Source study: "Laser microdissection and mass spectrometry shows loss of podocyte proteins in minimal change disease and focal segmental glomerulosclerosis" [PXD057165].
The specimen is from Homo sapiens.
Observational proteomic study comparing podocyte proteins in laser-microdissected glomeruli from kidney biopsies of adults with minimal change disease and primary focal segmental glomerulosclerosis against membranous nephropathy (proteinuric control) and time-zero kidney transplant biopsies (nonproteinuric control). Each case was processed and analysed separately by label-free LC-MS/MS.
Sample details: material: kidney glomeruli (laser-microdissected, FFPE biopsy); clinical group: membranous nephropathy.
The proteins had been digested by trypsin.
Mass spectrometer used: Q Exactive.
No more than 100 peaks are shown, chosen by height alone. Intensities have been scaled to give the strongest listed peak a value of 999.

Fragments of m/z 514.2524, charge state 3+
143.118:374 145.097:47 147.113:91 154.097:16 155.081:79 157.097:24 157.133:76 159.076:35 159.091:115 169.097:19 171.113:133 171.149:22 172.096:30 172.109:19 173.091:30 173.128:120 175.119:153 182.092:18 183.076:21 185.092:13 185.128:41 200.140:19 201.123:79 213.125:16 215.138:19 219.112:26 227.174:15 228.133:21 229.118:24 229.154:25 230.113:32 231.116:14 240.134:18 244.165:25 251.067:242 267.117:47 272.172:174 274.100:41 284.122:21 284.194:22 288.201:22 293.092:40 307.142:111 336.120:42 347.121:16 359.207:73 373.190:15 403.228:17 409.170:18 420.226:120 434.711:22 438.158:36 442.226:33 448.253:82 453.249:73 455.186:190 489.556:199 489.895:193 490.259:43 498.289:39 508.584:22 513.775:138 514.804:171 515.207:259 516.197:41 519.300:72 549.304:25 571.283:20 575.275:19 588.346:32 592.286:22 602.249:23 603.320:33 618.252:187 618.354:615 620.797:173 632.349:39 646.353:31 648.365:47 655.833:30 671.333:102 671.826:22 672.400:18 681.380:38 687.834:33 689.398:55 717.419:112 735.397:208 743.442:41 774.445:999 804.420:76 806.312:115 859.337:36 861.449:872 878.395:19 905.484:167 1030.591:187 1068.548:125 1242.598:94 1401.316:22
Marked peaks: 147.113 y1, 172.109 a2, 182.092 b2-18, 183.076 b2-17, 230.113 internal-ATG, 274.100 internal-TGD, 284.122 b3-17, 336.120 internal-GDY, 453.249 y8^2+, 455.186 b5-18, 508.584 p-17^3+, 592.286 y10^2+, 618.252 b6-18, 618.354 y5, 620.797 y11^2+, 671.333 y12^2+, 717.419 y6, 774.445 y7, 806.312 b8-18, 905.484 y8, 1068.548 y9
Best candidate: QATGDYMGVSLRDK - 99%
Mods: none
Formula: C64H105N19O23S
Calculated mass: 1539.7351 Da
Mass error: +0.1 ppm
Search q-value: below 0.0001
Protein match: Laminin subunit alpha-5 (LAMA5, O15230)
Position in protein: 2789-2802
Taxon: Homo sapiens
Order not shown by the fragments: Q1-A2, S10-D13